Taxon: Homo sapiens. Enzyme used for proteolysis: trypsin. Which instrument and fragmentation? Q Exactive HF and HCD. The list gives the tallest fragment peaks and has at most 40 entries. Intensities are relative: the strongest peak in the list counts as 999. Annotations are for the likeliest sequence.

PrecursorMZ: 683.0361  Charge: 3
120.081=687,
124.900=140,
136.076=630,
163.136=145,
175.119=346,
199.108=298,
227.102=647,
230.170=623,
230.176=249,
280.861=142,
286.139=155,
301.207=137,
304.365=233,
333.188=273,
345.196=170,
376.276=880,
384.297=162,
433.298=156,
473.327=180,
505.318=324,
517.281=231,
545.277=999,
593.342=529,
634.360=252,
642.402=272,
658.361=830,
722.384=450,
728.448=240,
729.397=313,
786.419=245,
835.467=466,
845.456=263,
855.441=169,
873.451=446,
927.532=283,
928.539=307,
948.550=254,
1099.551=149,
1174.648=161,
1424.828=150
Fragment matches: 175.119 [y1] | 333.188 [y3] | 593.342 [y5] | 722.384 [y6] | 835.467 [y7] | 948.550 [y8] | 1174.648 [y10] | 345.196 [b1] | 545.277 [b3] | 658.361 [b4] | 729.397 [b5] | 786.419 [b6] | 873.451 [b7] | 1099.551 [b9] | 855.441 [b7-H2O] | 517.281 [a3] | 845.456 [a7] | 199.108 [int. PE-CO] | 227.102 [int. PE] | 120.081 [F immonium] | 230.170 [cleaved tag]
Best hit: [+229.1629]-DAELAGSPELLEFLGTR
Confidence: 0.99
Other candidates: none
Modifications: a TMT 6/10/11-plex tag on the N-terminus | Elemental formula: C88[13C]4H148N21[15N]O30 | Calculated monoisotopic mass: 2046.0836 Da | Error: +1.4 ppm | Cleavages seen: 12 of 16 | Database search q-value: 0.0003 | Order not fixed by the main ion series: A2-E3, P8-E9, F13-L14, G15-T16